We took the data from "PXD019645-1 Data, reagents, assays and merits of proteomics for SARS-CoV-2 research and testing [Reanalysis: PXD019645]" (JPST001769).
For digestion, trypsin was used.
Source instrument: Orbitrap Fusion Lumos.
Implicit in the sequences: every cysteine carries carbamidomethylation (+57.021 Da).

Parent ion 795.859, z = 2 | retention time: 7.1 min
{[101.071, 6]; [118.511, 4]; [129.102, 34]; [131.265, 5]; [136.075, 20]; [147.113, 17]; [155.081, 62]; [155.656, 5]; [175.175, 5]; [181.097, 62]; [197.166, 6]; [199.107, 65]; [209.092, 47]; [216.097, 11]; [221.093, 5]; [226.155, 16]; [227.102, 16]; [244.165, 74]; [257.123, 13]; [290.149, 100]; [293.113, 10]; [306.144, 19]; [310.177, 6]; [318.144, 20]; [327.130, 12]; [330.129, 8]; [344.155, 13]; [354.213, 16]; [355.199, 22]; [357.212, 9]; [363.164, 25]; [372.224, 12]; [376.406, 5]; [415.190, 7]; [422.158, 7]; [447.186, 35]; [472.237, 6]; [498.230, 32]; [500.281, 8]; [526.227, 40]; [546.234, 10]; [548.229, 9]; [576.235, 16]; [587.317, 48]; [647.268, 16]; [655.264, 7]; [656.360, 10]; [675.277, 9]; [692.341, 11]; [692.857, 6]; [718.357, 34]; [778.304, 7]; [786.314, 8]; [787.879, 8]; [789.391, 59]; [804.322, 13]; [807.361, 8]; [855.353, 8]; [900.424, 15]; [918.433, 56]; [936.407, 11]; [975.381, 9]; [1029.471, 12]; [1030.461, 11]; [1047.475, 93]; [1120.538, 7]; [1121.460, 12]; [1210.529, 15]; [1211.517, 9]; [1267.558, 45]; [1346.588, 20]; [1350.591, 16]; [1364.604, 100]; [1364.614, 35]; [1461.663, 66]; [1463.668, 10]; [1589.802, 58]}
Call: EPPGYEEAMSQQPK - confident, 99%
Mods: none; Calculated mass: 1589.7032 Da; Explained intensity: 64%; Backbone bonds with an ion: 13 of 13; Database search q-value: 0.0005; Precursor neutral mass: 1589.703 Da
Ions assigned: 1047.48 -> y9, 244.17 -> y2, 1461.66 -> y13, 199.11 -> a2, 155.08 -> PG internal, 789.39 -> y7, 918.43 -> y8, 587.32 -> y5, 209.09 -> b2-H2O, 1267.56 -> y11, 526.23 -> b5-H2O, 447.19 -> PGYE internal, 1364.61 -> y12, 718.36 -> y6, 129.10 -> y1-H2O, 363.16 -> b4-H2O, 355.20 -> y3-NH3, 136.08 -> immonium Y, 318.14 -> PGY internal, 306.14 -> b3-H2O, 147.11 -> y1, 354.21 -> y3-H2O, 647.27 -> PGYEEA internal, 227.10 -> b2, 226.16 -> y2-H2O, 1210.53 -> y10, 900.42 -> y8-H2O, 344.16 -> SQQ internal, 257.12 -> QQ internal, 1029.47 -> y9-H2O, 372.22 -> y3, 216.10 -> SQ internal, 293.11 -> YE internal, 500.28 -> y4, 855.35 -> b8-H2O, 330.13 -> EEA internal, 655.26 -> b6-H2O, 422.16 -> YEE internal, 101.07 -> immonium Q, 221.09 -> GY internal